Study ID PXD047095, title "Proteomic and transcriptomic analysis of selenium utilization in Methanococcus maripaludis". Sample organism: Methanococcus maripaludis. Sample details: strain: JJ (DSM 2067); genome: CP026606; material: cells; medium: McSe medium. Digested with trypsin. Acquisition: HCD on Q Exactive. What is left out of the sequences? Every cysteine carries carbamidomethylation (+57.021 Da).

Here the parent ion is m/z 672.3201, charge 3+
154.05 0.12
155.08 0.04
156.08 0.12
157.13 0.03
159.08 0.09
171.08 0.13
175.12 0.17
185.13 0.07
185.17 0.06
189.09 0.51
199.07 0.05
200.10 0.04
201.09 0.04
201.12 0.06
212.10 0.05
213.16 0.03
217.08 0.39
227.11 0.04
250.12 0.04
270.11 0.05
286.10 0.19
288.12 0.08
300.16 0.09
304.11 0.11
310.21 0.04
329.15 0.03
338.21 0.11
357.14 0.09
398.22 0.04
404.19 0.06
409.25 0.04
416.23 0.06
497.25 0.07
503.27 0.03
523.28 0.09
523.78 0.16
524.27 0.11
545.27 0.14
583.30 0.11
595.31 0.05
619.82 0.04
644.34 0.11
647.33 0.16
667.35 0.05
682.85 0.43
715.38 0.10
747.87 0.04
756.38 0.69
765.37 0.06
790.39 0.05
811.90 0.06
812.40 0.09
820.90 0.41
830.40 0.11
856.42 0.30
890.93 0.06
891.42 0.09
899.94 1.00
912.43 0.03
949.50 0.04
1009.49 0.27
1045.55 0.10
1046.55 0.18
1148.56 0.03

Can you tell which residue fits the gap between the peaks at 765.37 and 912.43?
They sit 147.06 apart, and that matches phenylalanine (F) (residue mass 147.07).

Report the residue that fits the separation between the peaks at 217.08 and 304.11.
The observed gap, 87.03, agrees with the residue mass of serine (S), 87.03.

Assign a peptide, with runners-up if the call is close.
SESAEFAQRPFGGQSFNR 99%

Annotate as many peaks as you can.
159.08  int. SA
175.12  y1
189.09  a2
199.07  b2-H2O
200.10  int. AQ
201.09  int. AE
217.08  b2
270.11  int. ESA-H2O
286.10  b3-H2O
288.12  int. ESA
304.11  b3
357.14  b4-H2O
503.27  int. FAQR
583.30  y10^2+
647.33  y11^2+
682.85  y12^2+
747.87  y13-NH3^2+
756.38  y13^2+
765.37  y7
811.90  y14-H2O^2+
812.40  y14-NH3^2+
820.90  y14^2+
856.42  y15^2+
890.93  y16-H2O^2+
891.42  y16-NH3^2+
899.94  y16^2+
912.43  y8
1009.49  y9
1148.56  y10-NH3

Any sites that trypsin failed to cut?
Missed cleavages: none.